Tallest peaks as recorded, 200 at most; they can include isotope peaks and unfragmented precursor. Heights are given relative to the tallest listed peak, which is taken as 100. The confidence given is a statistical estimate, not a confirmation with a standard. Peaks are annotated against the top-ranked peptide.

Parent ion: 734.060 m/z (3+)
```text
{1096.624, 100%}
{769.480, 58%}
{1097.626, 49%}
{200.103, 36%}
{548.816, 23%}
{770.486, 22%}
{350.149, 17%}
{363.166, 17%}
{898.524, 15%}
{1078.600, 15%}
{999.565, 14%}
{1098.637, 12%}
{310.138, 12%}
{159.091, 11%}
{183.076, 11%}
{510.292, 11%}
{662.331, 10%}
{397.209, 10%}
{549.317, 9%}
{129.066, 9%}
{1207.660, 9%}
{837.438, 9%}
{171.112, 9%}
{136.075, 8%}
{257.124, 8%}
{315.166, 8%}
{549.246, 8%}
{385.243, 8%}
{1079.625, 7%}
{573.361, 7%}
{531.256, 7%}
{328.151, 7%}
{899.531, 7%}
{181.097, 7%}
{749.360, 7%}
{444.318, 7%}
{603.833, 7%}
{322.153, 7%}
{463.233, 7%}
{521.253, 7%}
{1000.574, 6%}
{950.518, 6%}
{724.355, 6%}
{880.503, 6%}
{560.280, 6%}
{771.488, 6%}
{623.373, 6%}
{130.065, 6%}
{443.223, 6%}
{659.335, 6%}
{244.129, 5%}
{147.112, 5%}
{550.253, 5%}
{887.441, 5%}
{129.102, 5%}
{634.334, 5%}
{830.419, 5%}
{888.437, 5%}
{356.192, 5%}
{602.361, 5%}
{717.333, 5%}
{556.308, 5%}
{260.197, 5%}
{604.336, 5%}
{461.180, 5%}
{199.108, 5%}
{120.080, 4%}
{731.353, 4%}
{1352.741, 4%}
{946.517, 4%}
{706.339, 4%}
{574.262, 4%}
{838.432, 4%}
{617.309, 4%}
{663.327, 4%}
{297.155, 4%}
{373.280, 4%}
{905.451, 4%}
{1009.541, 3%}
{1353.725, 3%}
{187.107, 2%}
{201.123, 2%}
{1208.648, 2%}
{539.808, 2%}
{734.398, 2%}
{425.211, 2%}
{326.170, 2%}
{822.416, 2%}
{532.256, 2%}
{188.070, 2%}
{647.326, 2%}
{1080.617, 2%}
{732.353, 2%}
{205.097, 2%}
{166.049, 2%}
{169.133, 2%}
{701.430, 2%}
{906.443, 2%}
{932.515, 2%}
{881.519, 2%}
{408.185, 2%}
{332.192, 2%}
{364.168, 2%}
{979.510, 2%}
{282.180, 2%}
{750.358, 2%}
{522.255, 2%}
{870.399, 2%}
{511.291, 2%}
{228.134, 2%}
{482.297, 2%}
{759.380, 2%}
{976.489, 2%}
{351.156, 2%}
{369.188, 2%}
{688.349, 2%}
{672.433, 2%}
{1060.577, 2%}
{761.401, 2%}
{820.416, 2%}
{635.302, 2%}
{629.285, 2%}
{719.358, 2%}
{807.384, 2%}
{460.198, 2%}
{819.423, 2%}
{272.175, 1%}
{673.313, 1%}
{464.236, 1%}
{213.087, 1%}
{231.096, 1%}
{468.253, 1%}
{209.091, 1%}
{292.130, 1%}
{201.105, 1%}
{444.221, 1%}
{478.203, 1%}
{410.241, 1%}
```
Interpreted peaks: 129.066 [int. GA], 129.102 [y1-H2O], 136.075 [imm Y], 147.112 [y1], 159.091 [imm W], 171.112 [int. PT-CO], 181.097 [int. PT-H2O], 183.076 [b2-NH3], 187.107 [int. SV], 199.108 [int. PT], 200.103 [b2], 201.105 [b2 M+1], 201.123 [int. LS], 213.087 [int. TE-H2O], 228.134 [int. VGA], 231.096 [int. TE], 244.129 [int. SVG], 257.124 [int. GAQ], 260.197 [y2], 292.130 [int. QY], 297.155 [int. AQP], 310.138 [int. PTE-H2O], 315.166 [int. SVGA], 322.153 [int. YW-CO], 326.170 [int. EPV], 328.151 [int. PTE], 350.149 [int. YW], 356.192 [int. VGAQ], 363.166 [b3], 364.168 [b3 M+1], 373.280 [y3], 385.243 [y7++], 397.209 [int. PVEA], 444.318 [y4], 463.233 [int. YWL], 464.236 [int. YWL M+1], 510.292 [int. PVEAL], 511.291 [int. PVEAL M+1], 521.253 [a4], 522.255 [a4 M+1], 539.808 [y10-H2O++], 548.816 [y10++], 549.246 [b4], 549.317 [y10++ M+1], 550.253 [b4 M+1], 573.361 [y5], 623.373 [int. PVEALL], 634.334 [a5], 662.331 [b5], 672.433 [y6], 731.353 [b6-H2O], 732.353 [b6-H2O M+1], 749.360 [b6], 750.358 [b6 M+1], 769.480 [y7], 770.486 [y7 M+1], 771.488 [y7 M+2], 830.419 [b7-H2O], 887.441 [b8-H2O], 888.437 [b8-H2O M+1], 898.524 [y8], 899.531 [y8 M+1], 905.451 [b8], 976.489 [b9], 999.565 [y9], 1000.574 [y9 M+1], 1096.624 [y10], 1097.626 [y10 M+1], 1098.637 [y10 M+2], 1207.660 [y11-NH3], 1352.741 [y13]
Rank 1: AQYWLSVGAQPTEPVEALLK
Chance of being right: 0.99
Chemical formula: C102H158N24O30 | Theoretical neutral mass: 2199.1576 Da | Explained intensity: 76% | Bond coverage: 18 of 19 | Stretches of unproven order: A1-Q2

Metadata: Proteolytic enzyme: trypsin. Fragment spectra were generated by HCD and measured on Q Exactive.